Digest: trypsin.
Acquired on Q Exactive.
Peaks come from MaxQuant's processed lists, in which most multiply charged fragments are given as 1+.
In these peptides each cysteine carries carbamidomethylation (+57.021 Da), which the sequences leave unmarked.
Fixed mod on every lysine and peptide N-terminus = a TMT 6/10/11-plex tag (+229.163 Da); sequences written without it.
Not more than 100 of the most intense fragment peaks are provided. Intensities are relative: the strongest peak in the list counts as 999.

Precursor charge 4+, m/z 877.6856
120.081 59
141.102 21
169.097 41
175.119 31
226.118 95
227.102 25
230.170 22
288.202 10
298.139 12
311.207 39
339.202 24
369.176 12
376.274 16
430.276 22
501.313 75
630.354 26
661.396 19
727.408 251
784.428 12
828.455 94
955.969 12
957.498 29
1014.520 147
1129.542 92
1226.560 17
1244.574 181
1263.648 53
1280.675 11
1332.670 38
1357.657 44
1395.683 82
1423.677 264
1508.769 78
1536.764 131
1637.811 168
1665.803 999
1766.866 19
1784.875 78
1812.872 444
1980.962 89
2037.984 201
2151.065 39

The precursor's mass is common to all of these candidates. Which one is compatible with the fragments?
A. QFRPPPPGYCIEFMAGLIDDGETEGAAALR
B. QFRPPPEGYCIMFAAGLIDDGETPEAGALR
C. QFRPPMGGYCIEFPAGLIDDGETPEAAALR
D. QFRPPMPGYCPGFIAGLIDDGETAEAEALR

Best fit: C

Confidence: 0.99
Peak annotations: immonium F at 120.081, internal-PA-CO at 141.102, internal-PA at 169.097, y(1) at 175.119, internal-PAG at 226.118, internal-PE at 227.102, cleaved tag at 230.170, y(2) at 288.202, internal-PEA at 298.139, internal-PAGL at 339.202, internal-PEAA at 369.176, y(4) at 430.276, y(5) at 501.313, y(6) at 630.354, b(3) at 661.396, y(7) at 727.408, y(8) at 828.455, y(9) at 957.498, y(10) at 1014.520, y(11) at 1129.542, y(12)-H2O at 1226.560, y(12) at 1244.574, b(9) at 1263.648, y(13) at 1357.657, a(10) at 1395.683, b(10) at 1423.677, a(11) at 1508.769, b(11) at 1536.764, a(12) at 1637.811, b(12) at 1665.803, a(13) at 1784.875, b(13) at 1812.872, b(15) at 1980.962, b(16) at 2037.984, b(17) at 2151.065